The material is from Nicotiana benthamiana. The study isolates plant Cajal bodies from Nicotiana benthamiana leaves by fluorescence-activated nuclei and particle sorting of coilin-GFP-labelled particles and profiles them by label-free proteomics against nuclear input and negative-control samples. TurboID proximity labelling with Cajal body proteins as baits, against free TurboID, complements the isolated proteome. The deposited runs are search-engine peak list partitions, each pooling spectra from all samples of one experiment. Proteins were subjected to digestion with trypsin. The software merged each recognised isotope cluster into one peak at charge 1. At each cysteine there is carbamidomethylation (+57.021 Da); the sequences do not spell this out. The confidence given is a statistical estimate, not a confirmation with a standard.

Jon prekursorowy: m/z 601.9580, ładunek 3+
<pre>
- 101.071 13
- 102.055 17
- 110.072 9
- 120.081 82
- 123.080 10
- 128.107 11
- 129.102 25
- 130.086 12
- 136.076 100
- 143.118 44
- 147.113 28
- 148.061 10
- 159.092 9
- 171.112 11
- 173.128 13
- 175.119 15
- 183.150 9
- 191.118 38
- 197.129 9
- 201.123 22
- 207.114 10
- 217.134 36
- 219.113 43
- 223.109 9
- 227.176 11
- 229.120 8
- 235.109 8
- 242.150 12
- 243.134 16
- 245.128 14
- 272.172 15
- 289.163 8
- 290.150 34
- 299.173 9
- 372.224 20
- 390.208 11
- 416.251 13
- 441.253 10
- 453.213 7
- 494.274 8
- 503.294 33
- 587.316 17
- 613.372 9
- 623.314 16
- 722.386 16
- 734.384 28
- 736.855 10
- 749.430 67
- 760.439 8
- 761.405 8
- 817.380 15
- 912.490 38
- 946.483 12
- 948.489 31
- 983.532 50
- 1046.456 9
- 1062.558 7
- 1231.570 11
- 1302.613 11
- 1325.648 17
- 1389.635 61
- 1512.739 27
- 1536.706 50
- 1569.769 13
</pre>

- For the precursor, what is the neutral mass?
  1802.852 Da, obtained as 3 × (m/z − 1.00728).

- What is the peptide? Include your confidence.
  GLPFSAGKDDIM(+15.99)DFFK
How sure: secure, 99%
Next best: none

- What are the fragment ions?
  120.081,imm(F)
1389.635,y12
1536.706,y13
143.118,a2
147.113,y1
129.102,y1-H2O
817.380,y14^2
1569.769,y14-CH4SO
130.086,y1-NH3
1302.613,y11
171.112,b2
1231.570,y10
441.253,y3
1046.456,y8

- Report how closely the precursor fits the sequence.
  The m/z should be 601.9589 in theory, so the error is -1.5 ppm.

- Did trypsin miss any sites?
  Missed cleavages: 1; C-terminal to K8.

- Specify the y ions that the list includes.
  y1, y3, y8, y10, y11, y12, y13 and y14.

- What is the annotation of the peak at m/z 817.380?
  m/z: 817.380 | Ion: y14^2 | Description: the last 14 residues (PFSAGKDDIMDFFK), charge 2+